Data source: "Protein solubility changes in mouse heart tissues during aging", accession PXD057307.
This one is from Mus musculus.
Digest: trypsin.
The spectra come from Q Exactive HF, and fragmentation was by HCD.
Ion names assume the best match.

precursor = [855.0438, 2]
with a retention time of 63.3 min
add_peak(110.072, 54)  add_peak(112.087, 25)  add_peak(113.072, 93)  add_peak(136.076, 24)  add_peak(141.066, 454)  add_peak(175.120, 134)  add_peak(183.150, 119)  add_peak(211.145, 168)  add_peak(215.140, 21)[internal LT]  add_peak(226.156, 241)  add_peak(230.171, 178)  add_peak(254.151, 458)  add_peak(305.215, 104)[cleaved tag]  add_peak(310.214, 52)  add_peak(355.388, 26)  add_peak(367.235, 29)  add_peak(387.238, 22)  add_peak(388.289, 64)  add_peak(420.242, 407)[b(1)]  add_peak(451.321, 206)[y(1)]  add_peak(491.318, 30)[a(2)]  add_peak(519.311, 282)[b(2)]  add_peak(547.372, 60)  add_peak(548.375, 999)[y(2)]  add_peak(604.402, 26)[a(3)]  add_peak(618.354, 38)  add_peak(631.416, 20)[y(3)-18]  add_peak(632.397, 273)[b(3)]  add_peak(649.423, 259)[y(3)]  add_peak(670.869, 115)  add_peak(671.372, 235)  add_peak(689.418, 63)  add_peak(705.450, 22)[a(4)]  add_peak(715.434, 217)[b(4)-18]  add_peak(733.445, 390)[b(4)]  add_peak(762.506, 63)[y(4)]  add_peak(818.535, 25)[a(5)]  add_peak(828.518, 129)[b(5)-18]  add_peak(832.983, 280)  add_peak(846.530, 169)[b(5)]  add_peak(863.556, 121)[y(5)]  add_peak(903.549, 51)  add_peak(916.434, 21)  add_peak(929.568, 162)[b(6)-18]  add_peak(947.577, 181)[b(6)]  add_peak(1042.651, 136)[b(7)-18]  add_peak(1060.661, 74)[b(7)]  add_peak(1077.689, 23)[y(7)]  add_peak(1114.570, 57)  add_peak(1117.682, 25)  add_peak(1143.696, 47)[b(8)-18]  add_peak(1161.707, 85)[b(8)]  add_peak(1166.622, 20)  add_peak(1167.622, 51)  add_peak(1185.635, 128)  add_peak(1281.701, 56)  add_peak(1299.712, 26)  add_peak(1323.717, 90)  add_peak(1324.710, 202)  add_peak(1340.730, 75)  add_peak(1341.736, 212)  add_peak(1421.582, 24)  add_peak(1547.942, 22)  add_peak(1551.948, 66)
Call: [TMTpro]-DVLTITLTPK[TMTpro] [confident, 99%]
Formula: C66[13C]14H139N13[15N]4O22 | Theoretical neutral mass: 1708.0632 Da | Precursor mass error: +5.8 ppm | Intensity explained: 52% | Cleavages seen: 9 of 9